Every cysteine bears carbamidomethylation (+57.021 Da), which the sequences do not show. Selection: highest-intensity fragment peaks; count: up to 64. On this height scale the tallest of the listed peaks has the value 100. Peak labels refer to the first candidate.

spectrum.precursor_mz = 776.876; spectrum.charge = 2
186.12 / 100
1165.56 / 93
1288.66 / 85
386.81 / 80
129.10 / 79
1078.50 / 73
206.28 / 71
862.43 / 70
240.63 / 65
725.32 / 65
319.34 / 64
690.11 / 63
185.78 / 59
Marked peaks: 862.43 = y7 | 1078.50 = y9 | 1165.56 = y10
Candidates:
#1 TTGKSESEETLTNR: 0.60

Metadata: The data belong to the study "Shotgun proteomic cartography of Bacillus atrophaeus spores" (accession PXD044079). The sample material stems from Bacillus atrophaeus ATCC 9372. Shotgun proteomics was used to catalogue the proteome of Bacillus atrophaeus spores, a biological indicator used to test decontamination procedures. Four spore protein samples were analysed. Recorded for this sample: strain: ATCC 9372; material: spores; extract: SDS-PAGE single band, trypsin digest. Proteolytic enzyme: trypsin. Instrument for these spectra: Q Exactive HF.